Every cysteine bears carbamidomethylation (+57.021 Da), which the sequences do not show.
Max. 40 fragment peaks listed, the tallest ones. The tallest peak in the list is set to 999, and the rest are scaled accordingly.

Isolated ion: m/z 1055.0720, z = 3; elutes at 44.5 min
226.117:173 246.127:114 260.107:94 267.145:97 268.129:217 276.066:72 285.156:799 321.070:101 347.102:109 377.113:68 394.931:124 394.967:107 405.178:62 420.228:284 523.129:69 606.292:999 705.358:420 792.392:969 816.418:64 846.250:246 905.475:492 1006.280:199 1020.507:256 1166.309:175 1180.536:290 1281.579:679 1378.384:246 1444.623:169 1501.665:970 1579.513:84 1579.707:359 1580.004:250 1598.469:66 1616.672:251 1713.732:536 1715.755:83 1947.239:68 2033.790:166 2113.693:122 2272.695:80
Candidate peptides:
1. NAVCCSDGEHCCPN[Deamidated]GYTCDLSVGECIK | 0.98
Modified residues: deamidation on N14
Elemental formula: C123H191N37O49S6
Theoretical neutral mass: 3162.1916 Da
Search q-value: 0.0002
Source protein: Putative granulin (A0A3Q0KSR3)
Protein positions: 325-351
Species: Schistosoma mansoni
Precursor neutral mass: 3162.194 Da
Peak annotations: 260.107 = int VC | 267.145 = b3-H2O | 268.129 = b3-NH3 | 276.066 = int CD | 285.156 = b3 | 321.070 = int CC | 347.102 = int GEC | 377.113 = int TCD | 420.228 = y3 | 523.129 = int CCSD | 606.292 = y5 | 705.358 = y6 | 792.392 = y7 | 905.475 = y8 | 1020.507 = y9 | 1180.536 = y10 | 1281.579 = y11 | 1501.665 = y13 | 1616.672 = y14 | 1713.732 = y15 | 2033.790 = y17

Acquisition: In terms of species, the sample is from Schistosoma mansoni. Conditions of this sample: material: esophageal fragment; time: adult, 45 days after mouse infection. Enzymatic digestion was performed using trypsin.